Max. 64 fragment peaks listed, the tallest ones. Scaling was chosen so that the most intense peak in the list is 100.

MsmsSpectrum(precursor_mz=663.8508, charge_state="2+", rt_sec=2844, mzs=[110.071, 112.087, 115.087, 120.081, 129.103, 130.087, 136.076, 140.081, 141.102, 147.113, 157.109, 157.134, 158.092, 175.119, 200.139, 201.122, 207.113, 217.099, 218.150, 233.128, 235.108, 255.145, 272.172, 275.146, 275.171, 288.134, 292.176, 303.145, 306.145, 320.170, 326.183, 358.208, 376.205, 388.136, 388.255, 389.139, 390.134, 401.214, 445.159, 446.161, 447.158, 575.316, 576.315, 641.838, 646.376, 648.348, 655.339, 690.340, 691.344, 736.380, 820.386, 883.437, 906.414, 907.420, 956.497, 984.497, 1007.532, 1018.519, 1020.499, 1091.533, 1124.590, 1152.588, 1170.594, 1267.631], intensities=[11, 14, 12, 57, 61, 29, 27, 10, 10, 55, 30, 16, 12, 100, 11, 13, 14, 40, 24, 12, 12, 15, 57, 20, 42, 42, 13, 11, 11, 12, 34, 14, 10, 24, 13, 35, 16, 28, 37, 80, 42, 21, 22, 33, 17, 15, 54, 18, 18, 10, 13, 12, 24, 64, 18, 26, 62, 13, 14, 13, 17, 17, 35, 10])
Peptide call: RYPYVGFTPAR [99%]
Modified residues: none; Elemental formula: C63H91N17O15; Theoretical neutral mass: 1325.6881 Da; Precursor error: -0.8 ppm; Matched intensity: 37%; Bond coverage: 6 of 10; Protein: ABC-type transport system, ATP-binding protein (CD630_20680, Q188D7); Residues: 304-314
Annotation: 112.087 -> Imm-R-NH3, 120.081 -> Imm-F, 136.076 -> Imm-Y, 157.109 -> y1-H2O, 158.092 -> y1-NH3, 175.119 -> y1, 288.134 -> int(GFT-H2O), 292.176 -> a2, 303.145 -> b2-NH3, 306.145 -> int(GFT), 320.170 -> b2, 326.183 -> y3-NH3, 648.348 -> y6, 655.339 -> parent-NH3++, 736.380 -> b6, 956.497 -> a8, 984.497 -> b8, 1007.532 -> y9, 1124.590 -> a10, 1152.588 -> b10, 1170.594 -> y10

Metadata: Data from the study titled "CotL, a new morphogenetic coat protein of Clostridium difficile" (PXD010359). The sample originates from Clostridioides difficile 630. Spore protein pellets in 8 M urea/100 mM NH4HCO3, sonicated, reduced (TCEP), alkylated (iodoacetamide), digested with Lys-C then trypsin, C18 desalted; nLC-1000 coupled to Q Exactive HF, DDA. The sample: strain: 630; material: spores; extract: total spore proteins, urea 8 M. Cleavage enzyme: trypsin. Mass spectrometer Q Exactive HF, fragmentation HCD.